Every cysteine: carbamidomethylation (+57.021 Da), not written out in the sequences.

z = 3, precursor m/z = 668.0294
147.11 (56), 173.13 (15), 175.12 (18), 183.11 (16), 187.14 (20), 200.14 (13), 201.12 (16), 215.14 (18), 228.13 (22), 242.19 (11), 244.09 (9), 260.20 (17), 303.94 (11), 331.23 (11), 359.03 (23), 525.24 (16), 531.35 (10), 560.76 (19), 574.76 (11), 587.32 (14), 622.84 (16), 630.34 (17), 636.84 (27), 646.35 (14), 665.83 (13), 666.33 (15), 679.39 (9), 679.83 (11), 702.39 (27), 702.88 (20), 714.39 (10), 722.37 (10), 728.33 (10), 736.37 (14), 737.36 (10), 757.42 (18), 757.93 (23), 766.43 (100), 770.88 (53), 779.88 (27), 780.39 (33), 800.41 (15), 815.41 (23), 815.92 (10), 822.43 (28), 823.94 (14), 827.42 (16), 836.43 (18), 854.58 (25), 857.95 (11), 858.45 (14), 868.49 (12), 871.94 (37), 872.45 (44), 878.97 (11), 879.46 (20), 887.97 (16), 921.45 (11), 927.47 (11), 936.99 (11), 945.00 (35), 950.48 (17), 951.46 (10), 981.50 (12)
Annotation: y1 147.11; a2 200.14; b2 228.13; y2-H2O 242.19; y2 260.20; y3 331.23; y5 531.35; y17+++ 630.34; y15++ 823.94; y8 854.58; y16-H2O++ 878.97; y16-NH3++ 879.46; y16++ 887.97; y17++ 945.00
Likeliest peptide: INQDPQVMLAPLISIALK, carrying a calcium ion in place of two protons (+37.947 Da) at an undetermined site (0.40) or another sequence or form (0.60)

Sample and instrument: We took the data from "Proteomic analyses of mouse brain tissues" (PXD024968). Species sampled: Mus musculus. Enzyme used for proteolysis: trypsin. Run on Q Exactive HF, fragmented with HCD.